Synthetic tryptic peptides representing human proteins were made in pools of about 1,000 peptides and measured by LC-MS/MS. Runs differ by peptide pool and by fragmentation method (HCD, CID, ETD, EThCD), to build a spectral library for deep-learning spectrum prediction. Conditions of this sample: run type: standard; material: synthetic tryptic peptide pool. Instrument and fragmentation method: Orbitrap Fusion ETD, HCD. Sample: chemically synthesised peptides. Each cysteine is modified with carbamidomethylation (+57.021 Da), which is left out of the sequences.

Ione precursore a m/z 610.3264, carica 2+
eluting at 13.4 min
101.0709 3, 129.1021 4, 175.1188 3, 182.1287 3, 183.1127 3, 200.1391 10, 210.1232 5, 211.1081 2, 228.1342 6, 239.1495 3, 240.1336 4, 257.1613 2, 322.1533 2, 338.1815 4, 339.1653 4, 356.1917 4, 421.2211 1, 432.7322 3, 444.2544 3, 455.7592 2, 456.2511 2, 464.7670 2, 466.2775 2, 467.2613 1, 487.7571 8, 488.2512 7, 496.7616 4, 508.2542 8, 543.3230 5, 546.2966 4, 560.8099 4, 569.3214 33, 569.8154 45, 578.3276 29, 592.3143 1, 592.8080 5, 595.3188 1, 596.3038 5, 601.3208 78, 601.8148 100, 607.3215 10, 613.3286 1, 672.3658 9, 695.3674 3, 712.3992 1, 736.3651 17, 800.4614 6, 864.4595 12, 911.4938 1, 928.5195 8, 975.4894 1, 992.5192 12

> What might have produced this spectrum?
QVQKEVSVM[+15.9949]R (confidence 99%)

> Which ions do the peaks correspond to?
{"175.1188": "y1", "322.1533": "y2", "421.2211": "y3", "508.2542": "y4", "607.3215": "y5", "736.3651": "y6", "864.4595": "y7", "432.7322": "y7(2+)", "992.5192": "y8", "496.7616": "y8(2+)", "546.2966": "y9(2+)", "228.1342": "b2", "356.1917": "b3", "613.3286": "b5", "712.3992": "b6", "444.2544": "y4-CH4SO", "543.3230": "y5-CH4SO", "672.3658": "y6-CH4SO", "800.4614": "y7-CH4SO", "928.5195": "y8-CH4SO", "975.4894": "y8-NH3", "464.7670": "y8-CH4SO(2+)", "487.7571": "y8-H2O(2+)", "488.2512": "y8-NH3(2+)", "210.1232": "b2-H2O", "211.1081": "b2-NH3", "338.1815": "b3-H2O", "339.1653": "b3-NH3", "466.2775": "b4-H2O", "467.2613": "b4-NH3", "595.3188": "b5-H2O", "596.3038": "b5-NH3", "695.3674": "b6-NH3", "101.0709": "a1", "200.1391": "a2", "578.3276": "parent-CH4SO(2+)", "601.3208": "parent-H2O(2+)", "601.8148": "parent-NH3(2+)", "257.1613": "QK internal"}